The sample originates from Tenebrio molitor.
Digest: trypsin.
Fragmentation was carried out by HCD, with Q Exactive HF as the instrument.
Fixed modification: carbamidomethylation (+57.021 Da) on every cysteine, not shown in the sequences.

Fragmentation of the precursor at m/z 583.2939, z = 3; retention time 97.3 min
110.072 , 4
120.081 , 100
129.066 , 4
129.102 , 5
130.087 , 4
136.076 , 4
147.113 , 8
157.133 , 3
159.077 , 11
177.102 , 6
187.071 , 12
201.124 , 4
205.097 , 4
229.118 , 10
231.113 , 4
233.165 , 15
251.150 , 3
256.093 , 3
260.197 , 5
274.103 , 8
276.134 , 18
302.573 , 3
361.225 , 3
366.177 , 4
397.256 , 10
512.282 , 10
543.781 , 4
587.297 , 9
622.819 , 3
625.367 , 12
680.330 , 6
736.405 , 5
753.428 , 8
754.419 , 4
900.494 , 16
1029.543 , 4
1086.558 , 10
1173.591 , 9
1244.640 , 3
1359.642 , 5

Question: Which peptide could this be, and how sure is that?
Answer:
1. AGFIDASGEFQLDHIK (confidence 0.99)

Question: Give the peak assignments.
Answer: 147.113 (y1), 260.197 (y2), 397.256 (y3), 512.282 (y4), 625.367 (y5), 753.428 (y6), 900.494 (y7), 1029.543 (y8), 1086.558 (y9), 543.781 (y9++), 1173.591 (y10), 587.297 (y10++), 622.819 (y11++), 680.330 (y12++), 129.066 (b2), 276.134 (b3), 129.102 (y1-H2O), 130.087 (y1-NH3), 736.405 (y6-NH3), 159.077 (int. AS), 177.102 (int. GF-CO), 187.071 (int. DA), 201.124 (int. ID-CO), 205.097 (int. GF), 229.118 (int. ID), 251.150 (int. HI), 256.093 (int. DAS-H2O), 274.103 (int. DAS), 366.177 (int. LDH), 110.072 (immonium H), 120.081 (immonium F)

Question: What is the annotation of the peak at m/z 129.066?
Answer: m/z 129.066: b2, the first 2 residues (AG), charge 1+.

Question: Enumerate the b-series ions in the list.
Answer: b2 and b3.